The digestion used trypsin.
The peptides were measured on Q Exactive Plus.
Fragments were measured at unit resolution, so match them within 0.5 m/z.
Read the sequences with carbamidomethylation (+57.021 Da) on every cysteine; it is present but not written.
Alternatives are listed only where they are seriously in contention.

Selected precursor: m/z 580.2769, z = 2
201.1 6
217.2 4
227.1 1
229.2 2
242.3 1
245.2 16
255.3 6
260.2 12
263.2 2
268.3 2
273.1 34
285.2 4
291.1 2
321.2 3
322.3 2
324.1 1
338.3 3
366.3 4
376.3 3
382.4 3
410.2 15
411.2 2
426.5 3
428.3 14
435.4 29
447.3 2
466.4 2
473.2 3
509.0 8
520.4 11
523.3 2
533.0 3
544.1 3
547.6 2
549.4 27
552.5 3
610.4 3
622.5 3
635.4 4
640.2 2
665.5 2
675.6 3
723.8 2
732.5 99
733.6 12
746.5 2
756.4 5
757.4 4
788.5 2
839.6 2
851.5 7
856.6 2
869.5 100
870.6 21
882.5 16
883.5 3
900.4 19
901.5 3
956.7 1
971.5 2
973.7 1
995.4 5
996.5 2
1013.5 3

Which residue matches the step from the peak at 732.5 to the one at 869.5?
A gap of 137.0 fits histidine (H), residue mass 137.1.

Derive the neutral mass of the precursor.
1158.539 Da, i.e. (m/z − 1.00728) × 2.

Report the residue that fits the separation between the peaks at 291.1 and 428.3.
Delta = 137.2; match: histidine (H) (residue mass 137.1).

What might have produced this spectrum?
(+42.01)-TFHPDMEIK, high, 85%

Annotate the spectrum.
y7 = 869.5 | y6 = 732.5 | b2-H2O = 273.1 | y7²⁺ = 435.4 | y7+i = 870.6 | b7 = 900.4 | b7-H2O = 882.5 | b3-H2O = 410.2 | b3 = 428.3 | y6+i = 733.6 | y2 = 260.2 | y4 = 520.4 | y8²⁺ = 509.0 | y7-H2O = 851.5 | b8-H2O = 995.4 | y5 = 635.4 | b7+i = 901.5 | b7-H2O+i = 883.5 | b8 = 1013.5 | b2 = 291.1 | b8-H2O+i = 996.5 | a2 = 263.2 | b5 = 640.2 | b3-H2O+i = 411.2

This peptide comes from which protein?
Large ribosomal subunit protein uL6 (rplF, P46898), residues 37 to 45.

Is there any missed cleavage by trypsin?
No, none.

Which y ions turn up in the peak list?
y2, y4, y5, y6, y7 and y8.

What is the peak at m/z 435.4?
The identity of the m/z 435.4 peak is y7²⁺: the last 7 residues (HPDMEIK), charge 2+.